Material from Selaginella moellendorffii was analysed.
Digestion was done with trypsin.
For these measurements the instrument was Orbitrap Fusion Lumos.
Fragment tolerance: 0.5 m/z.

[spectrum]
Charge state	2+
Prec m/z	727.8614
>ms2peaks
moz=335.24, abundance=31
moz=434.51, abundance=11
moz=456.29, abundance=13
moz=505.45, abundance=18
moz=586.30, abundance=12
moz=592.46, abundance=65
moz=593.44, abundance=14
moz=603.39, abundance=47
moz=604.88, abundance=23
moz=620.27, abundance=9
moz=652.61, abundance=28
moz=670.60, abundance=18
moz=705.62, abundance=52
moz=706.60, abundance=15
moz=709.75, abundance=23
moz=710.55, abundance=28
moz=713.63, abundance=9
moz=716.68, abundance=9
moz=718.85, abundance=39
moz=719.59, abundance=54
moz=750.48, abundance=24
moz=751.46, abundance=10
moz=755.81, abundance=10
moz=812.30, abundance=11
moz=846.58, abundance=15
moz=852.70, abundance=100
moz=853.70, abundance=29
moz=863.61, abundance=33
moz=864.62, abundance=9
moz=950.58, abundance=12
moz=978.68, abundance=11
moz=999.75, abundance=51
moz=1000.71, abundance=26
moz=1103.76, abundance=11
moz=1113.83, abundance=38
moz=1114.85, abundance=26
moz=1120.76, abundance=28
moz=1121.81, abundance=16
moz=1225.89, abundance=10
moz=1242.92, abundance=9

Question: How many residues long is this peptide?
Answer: Length: 13 residues.

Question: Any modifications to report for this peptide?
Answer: No.

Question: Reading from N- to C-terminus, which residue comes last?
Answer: The residue is lysine (K).

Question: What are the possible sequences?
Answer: DPENFFLSAVSTK (99%)

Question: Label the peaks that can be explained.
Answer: y8 (852.70), y6 (592.46), y7 (705.62), y9 (999.75), b5 (603.39), precursor-H2O^2 (718.85), y10 (1113.83), b7 (863.61), y3 (335.24), y8 13C (853.70), b10 (1120.76), y10 13C (1114.85), y9 13C (1000.71), b6 (750.48), y12^2 (670.60), y5 (505.45), b10 13C (1121.81), b7-NH3 (846.58), y7 13C (706.60), y6 13C (593.44), b4 (456.29), b5-NH3 (586.30), b8 (950.58), y4 (434.51), b10-NH3 (1103.76), b6 13C (751.46), y11-NH3 (1225.89), b7 13C (864.62), y11 (1242.92)